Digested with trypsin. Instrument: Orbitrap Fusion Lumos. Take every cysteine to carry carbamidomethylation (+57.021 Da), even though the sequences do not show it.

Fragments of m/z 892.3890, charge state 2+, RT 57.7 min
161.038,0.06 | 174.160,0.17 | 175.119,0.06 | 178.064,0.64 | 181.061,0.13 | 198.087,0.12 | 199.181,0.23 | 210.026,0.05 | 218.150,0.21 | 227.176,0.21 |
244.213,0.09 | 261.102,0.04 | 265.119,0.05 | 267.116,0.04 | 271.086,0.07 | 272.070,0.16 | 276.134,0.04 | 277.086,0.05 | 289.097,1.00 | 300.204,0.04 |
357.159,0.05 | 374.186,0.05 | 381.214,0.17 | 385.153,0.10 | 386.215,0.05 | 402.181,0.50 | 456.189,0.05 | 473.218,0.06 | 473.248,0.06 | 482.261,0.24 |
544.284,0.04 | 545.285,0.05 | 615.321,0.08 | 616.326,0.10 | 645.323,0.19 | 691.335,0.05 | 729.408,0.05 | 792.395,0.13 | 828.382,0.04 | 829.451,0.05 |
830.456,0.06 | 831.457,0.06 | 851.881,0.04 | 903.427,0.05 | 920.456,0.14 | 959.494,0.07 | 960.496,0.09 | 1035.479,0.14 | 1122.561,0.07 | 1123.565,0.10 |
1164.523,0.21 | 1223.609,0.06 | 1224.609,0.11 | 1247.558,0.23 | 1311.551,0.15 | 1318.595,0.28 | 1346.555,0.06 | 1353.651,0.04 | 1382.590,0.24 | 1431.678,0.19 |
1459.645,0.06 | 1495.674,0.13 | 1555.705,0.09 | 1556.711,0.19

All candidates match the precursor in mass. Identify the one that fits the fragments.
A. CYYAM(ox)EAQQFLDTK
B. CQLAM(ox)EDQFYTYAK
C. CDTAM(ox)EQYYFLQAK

(B)
The counts of b and y ions that match are 0 for A, 14 for B and 1 for C.

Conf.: 0.99
Interpreted peaks:
- y2, 218.15
- a2, 261.10
- YT internal, 265.12
- b2-H2O, 271.09
- b2-NH3, 272.07
- QF internal, 276.13
- M(ox)E internal, 277.09
- b2, 289.10
- a3, 374.19
- y3, 381.21
- b3-NH3, 385.15
- b3, 402.18
- b4-NH3, 456.19
- b4, 473.22
- y4, 482.26
- y5, 645.32
- y6, 792.40
- y7-NH3, 903.43
- y7, 920.46
- y8, 1035.48
- y9, 1164.52
- y10-CH4SO, 1247.56
- y10, 1311.55
- y11-CH4SO, 1318.60
- y11, 1382.59
- y12-CH4SO, 1431.68
- y12, 1495.67